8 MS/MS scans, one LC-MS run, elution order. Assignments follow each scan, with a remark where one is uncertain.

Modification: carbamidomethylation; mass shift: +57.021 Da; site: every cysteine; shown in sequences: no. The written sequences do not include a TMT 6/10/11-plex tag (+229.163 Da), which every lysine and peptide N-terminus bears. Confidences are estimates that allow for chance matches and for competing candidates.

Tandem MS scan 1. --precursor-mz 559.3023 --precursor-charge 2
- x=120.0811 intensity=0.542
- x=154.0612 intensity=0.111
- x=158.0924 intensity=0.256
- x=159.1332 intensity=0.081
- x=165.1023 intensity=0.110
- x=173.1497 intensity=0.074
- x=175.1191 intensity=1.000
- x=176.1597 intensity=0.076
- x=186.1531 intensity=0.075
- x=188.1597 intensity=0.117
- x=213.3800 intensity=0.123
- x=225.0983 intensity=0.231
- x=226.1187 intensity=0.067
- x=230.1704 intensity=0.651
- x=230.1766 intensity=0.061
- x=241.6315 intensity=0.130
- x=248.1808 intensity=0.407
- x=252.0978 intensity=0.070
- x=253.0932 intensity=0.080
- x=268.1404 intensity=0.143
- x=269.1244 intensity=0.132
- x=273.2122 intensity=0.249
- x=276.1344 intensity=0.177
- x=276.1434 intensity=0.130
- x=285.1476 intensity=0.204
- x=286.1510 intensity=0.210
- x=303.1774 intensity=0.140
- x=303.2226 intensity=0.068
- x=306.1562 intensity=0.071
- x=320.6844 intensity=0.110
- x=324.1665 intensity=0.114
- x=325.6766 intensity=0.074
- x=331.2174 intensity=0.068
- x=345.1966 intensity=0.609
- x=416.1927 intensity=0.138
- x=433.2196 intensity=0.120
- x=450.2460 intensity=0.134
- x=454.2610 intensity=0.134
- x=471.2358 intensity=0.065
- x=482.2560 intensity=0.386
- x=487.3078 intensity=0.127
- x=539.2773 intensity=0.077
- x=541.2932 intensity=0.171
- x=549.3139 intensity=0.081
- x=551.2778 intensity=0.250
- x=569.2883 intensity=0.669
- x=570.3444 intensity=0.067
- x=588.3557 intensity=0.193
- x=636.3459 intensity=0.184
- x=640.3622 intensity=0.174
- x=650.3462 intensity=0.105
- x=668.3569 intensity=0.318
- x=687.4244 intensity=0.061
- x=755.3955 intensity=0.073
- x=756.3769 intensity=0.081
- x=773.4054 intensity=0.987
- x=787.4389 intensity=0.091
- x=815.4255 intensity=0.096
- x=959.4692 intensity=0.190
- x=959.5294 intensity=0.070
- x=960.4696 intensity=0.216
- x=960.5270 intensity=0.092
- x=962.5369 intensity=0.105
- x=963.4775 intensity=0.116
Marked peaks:
175.1191  y1
773.4054  y6
569.2883  b3
230.1704  whole tag
345.1966  b1
120.0811  F immonium
482.2560  b2
668.3569  b4
158.0924  y1-NH3
551.2778  b3-H2O
225.0983  internal-HS
286.1510  y2-NH3
636.3459  y5
276.1344  internal-FQ
640.3622  a4
541.2932  a3
303.1774  y2
450.2460  y3
454.2610  a2
433.2196  y3-NH3
324.1665  internal-HSV
650.3462  b4-H2O
815.4255  b5
756.3769  y6-NH3
549.3139  y4
325.6766  b4-H2O++
755.3955  y6-H2O
306.1562  internal-HSV-H2O
471.2358  internal-HSVF
Candidate peptides:
#1 DHSVFQR	very high
Modified residues: only the fixed ones; Monoisotopic mass: 1116.5879 Da

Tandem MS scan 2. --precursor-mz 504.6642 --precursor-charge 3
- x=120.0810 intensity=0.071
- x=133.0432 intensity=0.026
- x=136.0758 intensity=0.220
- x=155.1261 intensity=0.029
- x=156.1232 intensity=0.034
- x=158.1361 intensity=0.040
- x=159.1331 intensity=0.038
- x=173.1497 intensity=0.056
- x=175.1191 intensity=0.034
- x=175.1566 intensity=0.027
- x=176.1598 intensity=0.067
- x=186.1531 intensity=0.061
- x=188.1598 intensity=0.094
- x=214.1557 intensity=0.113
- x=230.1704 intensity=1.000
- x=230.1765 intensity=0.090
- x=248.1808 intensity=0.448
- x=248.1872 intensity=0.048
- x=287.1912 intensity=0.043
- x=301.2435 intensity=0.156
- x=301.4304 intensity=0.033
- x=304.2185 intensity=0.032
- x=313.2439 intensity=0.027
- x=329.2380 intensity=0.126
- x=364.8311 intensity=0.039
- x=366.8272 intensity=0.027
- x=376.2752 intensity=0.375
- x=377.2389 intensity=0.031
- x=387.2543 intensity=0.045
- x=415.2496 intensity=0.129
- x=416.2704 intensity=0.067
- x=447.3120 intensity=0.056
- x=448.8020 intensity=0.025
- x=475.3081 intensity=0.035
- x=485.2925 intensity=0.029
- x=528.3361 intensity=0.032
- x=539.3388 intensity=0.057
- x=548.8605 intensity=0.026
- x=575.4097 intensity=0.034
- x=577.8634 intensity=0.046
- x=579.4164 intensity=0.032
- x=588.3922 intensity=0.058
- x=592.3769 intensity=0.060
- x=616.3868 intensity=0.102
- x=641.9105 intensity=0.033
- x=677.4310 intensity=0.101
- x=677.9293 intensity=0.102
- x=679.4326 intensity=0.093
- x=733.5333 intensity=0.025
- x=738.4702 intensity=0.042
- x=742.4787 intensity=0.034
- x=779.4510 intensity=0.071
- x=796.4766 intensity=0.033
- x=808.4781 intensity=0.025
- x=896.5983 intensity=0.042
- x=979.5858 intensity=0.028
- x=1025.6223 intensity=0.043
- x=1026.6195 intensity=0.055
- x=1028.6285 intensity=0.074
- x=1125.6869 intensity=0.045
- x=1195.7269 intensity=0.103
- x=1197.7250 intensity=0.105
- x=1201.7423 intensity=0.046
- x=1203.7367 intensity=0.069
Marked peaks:
230.1704  whole tag
376.2752  y1
136.0758  Y immonium
301.2435  a1
329.2380  b1
616.3868  b4
779.4510  b5
416.2704  b2
592.3769  y6++
588.3922  a4
896.5983  y3
475.3081  a3
485.2925  b3-H2O
548.8605  y5++
733.5333  y2
448.8020  y3++
Candidate peptides:
#1 VSSIYKK	very high
Modified residues: only the fixed ones; Monoisotopic mass: 1510.9691 Da

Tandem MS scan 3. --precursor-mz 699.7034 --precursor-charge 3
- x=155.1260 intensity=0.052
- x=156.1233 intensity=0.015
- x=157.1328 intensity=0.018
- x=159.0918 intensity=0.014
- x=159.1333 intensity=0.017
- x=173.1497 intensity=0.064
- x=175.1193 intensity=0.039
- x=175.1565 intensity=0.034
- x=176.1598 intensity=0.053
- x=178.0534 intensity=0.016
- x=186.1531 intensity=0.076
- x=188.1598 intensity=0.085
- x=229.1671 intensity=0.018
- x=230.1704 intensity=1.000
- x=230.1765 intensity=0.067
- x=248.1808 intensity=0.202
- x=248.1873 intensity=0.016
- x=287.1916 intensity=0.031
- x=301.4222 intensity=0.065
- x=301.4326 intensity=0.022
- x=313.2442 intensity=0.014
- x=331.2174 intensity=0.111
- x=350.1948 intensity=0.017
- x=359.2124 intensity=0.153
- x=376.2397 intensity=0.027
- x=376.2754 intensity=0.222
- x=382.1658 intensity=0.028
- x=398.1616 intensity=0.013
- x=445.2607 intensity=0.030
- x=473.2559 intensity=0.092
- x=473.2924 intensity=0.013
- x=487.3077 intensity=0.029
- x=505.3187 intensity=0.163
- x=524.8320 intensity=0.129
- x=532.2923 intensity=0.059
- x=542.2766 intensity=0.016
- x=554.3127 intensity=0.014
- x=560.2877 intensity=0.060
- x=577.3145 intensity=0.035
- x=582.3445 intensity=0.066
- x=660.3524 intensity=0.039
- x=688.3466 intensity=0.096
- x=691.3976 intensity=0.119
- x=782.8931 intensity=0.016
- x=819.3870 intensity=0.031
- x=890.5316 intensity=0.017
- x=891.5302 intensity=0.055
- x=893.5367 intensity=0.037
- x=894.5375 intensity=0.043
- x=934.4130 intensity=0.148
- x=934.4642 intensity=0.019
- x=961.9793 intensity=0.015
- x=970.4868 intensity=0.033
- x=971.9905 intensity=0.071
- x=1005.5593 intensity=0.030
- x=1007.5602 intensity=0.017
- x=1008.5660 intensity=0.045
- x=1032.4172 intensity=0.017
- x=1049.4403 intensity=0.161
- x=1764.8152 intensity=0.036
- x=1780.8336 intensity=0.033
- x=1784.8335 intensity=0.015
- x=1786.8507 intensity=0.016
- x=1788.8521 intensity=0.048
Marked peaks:
230.1704  whole tag
376.2754  y1
505.3187  y2
1049.4403  b7
359.2124  b1
934.4130  b6
524.8320  y4++
691.3976  y3
331.2174  a1
688.3466  b4
473.2559  b2
582.3445  y5++
560.2877  b3
532.2923  a3
660.3524  a4
819.3870  b5
445.2607  a2
487.3077  y2-H2O
1032.4172  b7-NH3
542.2766  b3-H2O
159.0918  W immonium
Candidate peptides:
#1 ENSQMDDKWEK	very high
Modified residues: only the fixed ones; Monoisotopic mass: 2096.0817 Da

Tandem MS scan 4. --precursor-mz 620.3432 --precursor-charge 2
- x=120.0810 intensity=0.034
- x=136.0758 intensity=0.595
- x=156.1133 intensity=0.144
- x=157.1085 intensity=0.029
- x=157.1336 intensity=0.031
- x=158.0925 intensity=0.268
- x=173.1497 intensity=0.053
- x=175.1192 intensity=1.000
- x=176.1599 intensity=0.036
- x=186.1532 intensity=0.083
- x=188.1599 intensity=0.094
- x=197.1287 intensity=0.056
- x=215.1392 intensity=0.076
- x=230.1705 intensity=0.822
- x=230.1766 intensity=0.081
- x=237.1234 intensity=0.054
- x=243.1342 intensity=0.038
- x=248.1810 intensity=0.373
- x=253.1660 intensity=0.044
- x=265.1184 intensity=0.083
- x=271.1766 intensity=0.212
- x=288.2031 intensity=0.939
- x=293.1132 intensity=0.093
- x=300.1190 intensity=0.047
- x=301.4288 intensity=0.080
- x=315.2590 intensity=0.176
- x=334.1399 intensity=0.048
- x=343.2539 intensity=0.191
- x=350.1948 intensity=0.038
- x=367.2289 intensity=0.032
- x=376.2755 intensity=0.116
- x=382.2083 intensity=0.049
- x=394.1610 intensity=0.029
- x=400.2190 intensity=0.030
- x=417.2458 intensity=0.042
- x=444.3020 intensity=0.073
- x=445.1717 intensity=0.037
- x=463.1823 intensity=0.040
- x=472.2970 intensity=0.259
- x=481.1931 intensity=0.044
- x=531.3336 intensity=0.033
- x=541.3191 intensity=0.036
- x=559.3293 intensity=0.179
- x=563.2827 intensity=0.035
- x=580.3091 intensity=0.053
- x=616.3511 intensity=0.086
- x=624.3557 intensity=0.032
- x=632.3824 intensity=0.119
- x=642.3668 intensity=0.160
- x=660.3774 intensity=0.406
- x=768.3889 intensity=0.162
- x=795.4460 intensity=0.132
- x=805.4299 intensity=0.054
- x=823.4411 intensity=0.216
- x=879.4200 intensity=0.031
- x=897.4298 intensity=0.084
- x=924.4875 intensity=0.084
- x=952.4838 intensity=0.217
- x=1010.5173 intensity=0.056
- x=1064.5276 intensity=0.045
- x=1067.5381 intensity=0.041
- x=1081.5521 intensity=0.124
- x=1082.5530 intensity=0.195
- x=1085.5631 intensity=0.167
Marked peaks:
175.1192  y1
288.2031  y2
230.1705  whole tag
136.0758  Y immonium
660.3774  b4
158.0925  y1-NH3
472.2970  b2
952.4838  b6
823.4411  b5
271.1766  y2-NH3
343.2539  b1
559.3293  b3
315.2590  a1
768.3889  y6
642.3668  b4-H2O
795.4460  a5
632.3824  a4
293.1132  internal-YE
897.4298  y7
924.4875  a6
265.1184  internal-TY
215.1392  internal-EI-CO
444.3020  a2
237.1234  internal-TY-CO
805.4299  b5-H2O
580.3091  y4
481.1931  internal-ESTY
417.2458  y3
243.1342  internal-EI
541.3191  b3-H2O
563.2827  y4-NH3
531.3336  a3
879.4200  y7-H2O
400.2190  y3-NH3
157.1085  y1-H2O
394.1610  internal-TYE
Candidate peptides:
#1 LESTYEIR	very high
Modified residues: only the fixed ones; Monoisotopic mass: 1238.6710 Da

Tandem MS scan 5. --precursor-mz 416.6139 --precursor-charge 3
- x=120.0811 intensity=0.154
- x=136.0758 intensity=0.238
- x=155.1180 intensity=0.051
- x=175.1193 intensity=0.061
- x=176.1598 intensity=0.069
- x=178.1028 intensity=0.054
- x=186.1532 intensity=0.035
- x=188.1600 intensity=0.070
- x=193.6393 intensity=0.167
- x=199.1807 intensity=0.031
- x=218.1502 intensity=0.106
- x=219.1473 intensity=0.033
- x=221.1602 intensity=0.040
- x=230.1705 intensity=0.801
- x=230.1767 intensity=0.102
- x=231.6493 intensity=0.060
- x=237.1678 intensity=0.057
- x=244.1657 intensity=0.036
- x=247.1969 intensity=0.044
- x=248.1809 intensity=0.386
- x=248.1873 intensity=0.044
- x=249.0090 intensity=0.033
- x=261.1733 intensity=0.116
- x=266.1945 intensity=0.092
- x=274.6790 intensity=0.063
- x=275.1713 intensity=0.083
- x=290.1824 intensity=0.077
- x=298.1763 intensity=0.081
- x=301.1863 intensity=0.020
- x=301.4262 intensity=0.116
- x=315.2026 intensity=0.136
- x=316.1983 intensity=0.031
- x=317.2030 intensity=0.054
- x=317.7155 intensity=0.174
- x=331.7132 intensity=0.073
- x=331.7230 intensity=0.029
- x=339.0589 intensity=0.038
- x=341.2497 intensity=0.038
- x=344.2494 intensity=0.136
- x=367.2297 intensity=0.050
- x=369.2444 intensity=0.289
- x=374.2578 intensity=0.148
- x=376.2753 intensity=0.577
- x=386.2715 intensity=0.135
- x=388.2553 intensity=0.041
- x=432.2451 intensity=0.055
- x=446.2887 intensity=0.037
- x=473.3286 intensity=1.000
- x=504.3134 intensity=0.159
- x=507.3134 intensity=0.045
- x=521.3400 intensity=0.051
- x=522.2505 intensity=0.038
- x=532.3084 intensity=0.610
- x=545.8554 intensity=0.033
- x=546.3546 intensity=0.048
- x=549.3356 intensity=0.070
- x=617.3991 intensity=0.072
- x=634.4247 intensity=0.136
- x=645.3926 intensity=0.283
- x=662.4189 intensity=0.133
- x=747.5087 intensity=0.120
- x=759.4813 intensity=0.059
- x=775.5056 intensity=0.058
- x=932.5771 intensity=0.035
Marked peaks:
473.3286  y2
230.1705  whole tag
376.2753  y1
120.0811  F immonium
237.1678  y2++
Candidate peptides:
#1 TFALLPK	moderate

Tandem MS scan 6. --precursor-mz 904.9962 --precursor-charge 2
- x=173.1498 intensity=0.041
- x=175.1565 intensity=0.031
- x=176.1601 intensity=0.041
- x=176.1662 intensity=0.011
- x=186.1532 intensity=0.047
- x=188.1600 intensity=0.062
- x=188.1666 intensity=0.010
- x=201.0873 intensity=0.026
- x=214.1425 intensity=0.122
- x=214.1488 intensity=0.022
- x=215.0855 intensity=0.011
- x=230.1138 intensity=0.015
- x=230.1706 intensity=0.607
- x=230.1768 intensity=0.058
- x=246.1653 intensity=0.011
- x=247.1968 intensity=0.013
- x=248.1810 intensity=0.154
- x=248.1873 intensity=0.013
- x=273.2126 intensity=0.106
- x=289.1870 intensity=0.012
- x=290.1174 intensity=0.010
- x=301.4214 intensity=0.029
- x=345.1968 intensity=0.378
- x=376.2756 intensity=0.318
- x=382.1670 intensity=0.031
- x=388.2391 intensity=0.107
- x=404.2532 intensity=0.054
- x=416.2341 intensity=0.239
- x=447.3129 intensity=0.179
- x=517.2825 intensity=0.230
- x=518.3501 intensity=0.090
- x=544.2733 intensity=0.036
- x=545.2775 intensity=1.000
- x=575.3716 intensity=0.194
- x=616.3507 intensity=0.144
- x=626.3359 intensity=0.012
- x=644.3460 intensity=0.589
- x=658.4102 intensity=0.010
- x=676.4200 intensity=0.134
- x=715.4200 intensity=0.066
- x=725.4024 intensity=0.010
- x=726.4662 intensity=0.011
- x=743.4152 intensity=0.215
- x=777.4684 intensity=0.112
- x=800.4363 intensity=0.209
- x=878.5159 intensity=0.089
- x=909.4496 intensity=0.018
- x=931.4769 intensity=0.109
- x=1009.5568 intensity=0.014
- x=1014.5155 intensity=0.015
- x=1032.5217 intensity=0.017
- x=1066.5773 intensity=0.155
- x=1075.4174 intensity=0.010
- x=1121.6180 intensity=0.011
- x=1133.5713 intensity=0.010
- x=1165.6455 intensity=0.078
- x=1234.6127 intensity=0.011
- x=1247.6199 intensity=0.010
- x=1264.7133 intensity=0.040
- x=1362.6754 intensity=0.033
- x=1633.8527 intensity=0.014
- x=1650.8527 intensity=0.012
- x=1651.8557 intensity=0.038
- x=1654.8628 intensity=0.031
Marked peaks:
545.2775  b3
230.1706  whole tag
644.3460  b4
345.1968  b1
376.2756  y1
416.2341  b2
517.2825  a3
743.4152  b5
800.4363  b6
575.3716  y4
447.3129  y2
1066.5773  y9
616.3507  a4
676.4200  y5
777.4684  y6
931.4769  b7
388.2391  a2
518.3501  y3
878.5159  y7
1165.6455  y10
715.4200  a5
1264.7133  y11
1362.6754  b12
201.0873  internal-AE
1032.5217  b8
1014.5155  b8-H2O
230.1138  internal-TGA
1009.5568  y8
626.3359  b4-H2O
1234.6127  b10
658.4102  y5-H2O
290.1174  internal-GMT
725.4024  b5-H2O
1133.5713  b9
Candidate peptides:
#1 DAEVVGMTTTGAAK	very high
Modified residues: only the fixed ones; Monoisotopic mass: 1807.9755 Da

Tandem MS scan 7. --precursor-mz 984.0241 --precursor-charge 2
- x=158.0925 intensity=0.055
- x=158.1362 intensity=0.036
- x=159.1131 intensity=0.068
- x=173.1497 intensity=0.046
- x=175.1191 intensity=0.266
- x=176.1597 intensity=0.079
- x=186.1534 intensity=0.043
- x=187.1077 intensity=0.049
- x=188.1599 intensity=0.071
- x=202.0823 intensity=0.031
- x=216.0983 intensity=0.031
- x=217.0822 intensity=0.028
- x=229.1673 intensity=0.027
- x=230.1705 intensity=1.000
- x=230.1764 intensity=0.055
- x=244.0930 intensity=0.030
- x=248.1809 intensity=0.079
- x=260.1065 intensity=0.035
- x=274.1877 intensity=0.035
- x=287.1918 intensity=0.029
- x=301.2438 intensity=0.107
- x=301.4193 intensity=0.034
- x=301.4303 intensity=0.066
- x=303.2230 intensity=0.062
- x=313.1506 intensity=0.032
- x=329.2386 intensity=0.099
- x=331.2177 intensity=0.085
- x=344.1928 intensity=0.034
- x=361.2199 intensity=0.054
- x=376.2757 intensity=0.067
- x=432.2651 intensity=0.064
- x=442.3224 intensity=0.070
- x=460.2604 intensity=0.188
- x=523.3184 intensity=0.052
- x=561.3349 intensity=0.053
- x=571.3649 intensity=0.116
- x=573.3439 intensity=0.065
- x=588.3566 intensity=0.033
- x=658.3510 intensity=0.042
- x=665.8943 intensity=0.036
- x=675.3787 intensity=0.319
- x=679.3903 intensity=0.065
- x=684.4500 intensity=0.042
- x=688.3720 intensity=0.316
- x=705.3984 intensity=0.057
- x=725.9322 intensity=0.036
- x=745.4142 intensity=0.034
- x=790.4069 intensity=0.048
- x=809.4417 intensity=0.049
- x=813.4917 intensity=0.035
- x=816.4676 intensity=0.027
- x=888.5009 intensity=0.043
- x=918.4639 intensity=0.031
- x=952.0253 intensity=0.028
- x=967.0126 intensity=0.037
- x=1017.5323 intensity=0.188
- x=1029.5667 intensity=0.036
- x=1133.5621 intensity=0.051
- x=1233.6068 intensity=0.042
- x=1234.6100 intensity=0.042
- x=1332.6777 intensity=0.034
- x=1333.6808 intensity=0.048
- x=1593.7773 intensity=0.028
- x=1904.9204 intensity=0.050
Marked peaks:
230.1705  whole tag
571.3649  b3
301.2438  a1
329.2386  b1
442.3224  b2
376.2757  y1
684.4500  b4
1029.5667  b7
813.4917  b5
588.3566  y3-CH4SO
952.0253  prec-CH4SO++
Candidate peptides:
#1 VLELEESNTAM(+15.99)EK	high
Modified residues: oxidation on M11; Monoisotopic mass: 1966.0335 Da
Another precursor seems to contribute: TEIDKPSQMQVTDVQDNSISVR (3+), giving y1 175.1191, y2 274.1877, y3 361.2199, b2 460.2604, y5 561.3349, b3 573.3439, y6 675.3787, b4 688.3720, y7 790.4069, y8 918.4639, y9 1017.5323, y11 1233.6068, y12 1332.6777

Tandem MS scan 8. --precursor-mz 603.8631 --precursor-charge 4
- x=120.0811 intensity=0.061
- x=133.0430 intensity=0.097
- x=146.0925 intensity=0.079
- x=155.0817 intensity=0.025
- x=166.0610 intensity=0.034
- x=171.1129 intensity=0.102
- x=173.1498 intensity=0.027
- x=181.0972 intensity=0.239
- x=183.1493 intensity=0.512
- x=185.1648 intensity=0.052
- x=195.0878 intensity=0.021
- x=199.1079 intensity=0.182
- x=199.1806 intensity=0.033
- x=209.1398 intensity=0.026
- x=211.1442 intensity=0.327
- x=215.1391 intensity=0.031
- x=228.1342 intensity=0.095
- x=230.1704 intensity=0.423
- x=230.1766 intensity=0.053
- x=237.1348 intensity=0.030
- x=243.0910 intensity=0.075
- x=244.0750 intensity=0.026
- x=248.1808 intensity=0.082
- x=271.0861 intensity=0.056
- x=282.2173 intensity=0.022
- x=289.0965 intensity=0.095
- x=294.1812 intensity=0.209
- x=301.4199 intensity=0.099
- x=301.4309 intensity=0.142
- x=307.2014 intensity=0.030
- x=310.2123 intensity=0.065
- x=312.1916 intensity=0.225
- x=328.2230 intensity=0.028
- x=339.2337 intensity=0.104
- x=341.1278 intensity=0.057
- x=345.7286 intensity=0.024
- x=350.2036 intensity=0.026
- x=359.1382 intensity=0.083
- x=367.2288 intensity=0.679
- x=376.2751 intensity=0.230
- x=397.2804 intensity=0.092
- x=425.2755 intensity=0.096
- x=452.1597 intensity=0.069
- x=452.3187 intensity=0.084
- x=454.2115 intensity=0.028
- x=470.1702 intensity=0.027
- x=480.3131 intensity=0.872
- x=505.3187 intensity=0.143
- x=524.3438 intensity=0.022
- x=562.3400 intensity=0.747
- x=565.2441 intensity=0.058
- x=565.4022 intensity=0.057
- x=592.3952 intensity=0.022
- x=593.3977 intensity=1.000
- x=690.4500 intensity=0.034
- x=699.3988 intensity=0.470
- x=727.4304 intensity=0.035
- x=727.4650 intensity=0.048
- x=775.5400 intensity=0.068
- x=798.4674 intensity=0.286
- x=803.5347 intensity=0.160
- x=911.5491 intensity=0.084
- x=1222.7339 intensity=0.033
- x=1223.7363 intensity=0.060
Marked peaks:
593.3977  b3
480.3131  b2
562.3400  y3
367.2288  b1
183.1493  internal-LP-CO
699.3988  y4
230.1704  whole tag
211.1442  internal-LP
798.4674  y5
181.0972  internal-PT-H2O
376.2751  y1
312.1916  internal-PTL
294.1812  internal-PTL-H2O
199.1079  internal-PT
803.5347  b5
505.3187  y2
339.2337  a1
171.1129  internal-PT-CO
133.0430  C(cam) immonium
425.2755  internal-PTLI
228.1342  internal-VQ
289.0965  internal-QC
452.3187  a2
911.5491  y6
359.1382  internal-CPT
775.5400  a5
310.2123  internal-PLV
341.1278  internal-CPT-H2O
565.4022  a3
690.4500  b4
1222.7339  y9
215.1391  internal-TL
237.1348  internal-VH
328.2230  internal-TLI
209.1398  internal-VH-CO
350.2036  y4++
345.7286  b4++
524.3438  internal-PTLIV
195.0878  internal-HG
Candidate peptides:
#1 HLLPLVQCPTLIVHGEK	very high
Modified residues: only the fixed ones; Monoisotopic mass: 2411.4129 Da

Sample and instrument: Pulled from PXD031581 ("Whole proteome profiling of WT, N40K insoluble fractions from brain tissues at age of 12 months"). The sample is from Mus musculus. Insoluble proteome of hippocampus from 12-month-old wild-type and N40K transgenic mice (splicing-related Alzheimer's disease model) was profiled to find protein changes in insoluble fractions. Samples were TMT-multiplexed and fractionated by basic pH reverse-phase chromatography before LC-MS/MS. The sample: run type: fraction series; material: hippocampus; time: 12 months of age; extract: RIPA-insoluble fraction (8 M urea, 2% SDS); tmt mix: wild type and N40K transgenic; fraction: 36. enzyme=trypsin. Mass spectrometer: Q Exactive HF. Fragmentation method: HCD.